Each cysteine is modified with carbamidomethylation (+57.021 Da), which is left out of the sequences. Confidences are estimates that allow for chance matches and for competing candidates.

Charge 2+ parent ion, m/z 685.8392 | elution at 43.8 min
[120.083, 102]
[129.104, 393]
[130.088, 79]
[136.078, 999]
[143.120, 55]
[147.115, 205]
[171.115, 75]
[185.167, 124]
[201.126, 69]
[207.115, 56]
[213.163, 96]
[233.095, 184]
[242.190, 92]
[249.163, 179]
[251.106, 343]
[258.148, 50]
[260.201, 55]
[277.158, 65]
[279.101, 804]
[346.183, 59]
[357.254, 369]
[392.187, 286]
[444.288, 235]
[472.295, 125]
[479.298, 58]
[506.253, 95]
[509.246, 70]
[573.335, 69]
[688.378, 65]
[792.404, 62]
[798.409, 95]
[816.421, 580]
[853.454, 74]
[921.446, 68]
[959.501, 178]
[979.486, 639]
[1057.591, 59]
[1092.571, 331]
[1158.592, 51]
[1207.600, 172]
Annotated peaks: 147.12 y1, 260.20 y2, 357.25 y3, 444.29 y4, 573.34 y5, 816.42 y7, 979.49 y8, 1092.57 y9, 1207.60 y10, 279.10 b2, 392.19 b3, 129.10 y1-18, 130.09 y1-17, 242.19 y2-18, 798.41 y7-18, 251.11 a2, 249.16 LY-28 internal, 277.16 LY internal, 136.08 immonium Y
Best match: YDLYENESPLK (0.99)
Formula: C62H91N13O22
Share of listed intensity explained: 77%
Backbone bonds with an ion: 9 of 10
Organism: Carnobacterium divergens
Precursor neutral mass: 1369.664 Da

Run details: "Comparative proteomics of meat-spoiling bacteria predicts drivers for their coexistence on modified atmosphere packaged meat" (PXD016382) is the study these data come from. Recorded for this sample: material: bacterial cells; medium: meat simulation medium; time: exponential growth phase. Digestion was done with trypsin. Instrument = Q Exactive HF-X; fragmentation = HCD.